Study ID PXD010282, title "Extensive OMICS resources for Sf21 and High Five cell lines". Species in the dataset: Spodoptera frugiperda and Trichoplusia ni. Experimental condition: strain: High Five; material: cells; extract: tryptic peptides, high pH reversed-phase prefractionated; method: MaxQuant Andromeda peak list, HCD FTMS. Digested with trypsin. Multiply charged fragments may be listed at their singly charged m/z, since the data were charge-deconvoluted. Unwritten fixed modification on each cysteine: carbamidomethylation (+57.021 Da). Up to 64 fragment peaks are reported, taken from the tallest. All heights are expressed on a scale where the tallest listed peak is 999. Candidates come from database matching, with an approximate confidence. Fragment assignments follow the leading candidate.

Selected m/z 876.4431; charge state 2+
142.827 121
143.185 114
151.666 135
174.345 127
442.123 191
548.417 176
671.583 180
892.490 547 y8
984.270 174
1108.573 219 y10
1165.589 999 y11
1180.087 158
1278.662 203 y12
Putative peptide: SGSELLGN[Deamidated]TPLTTAFSR (confidence 85%)
PTMs: deamidation on N8 | Calculated mass: 1750.8737 Da | Matched intensity: 59% | Bond coverage: 4 of 16 | Organism: Trichoplusia ni | Neutral mass: 1750.872 Da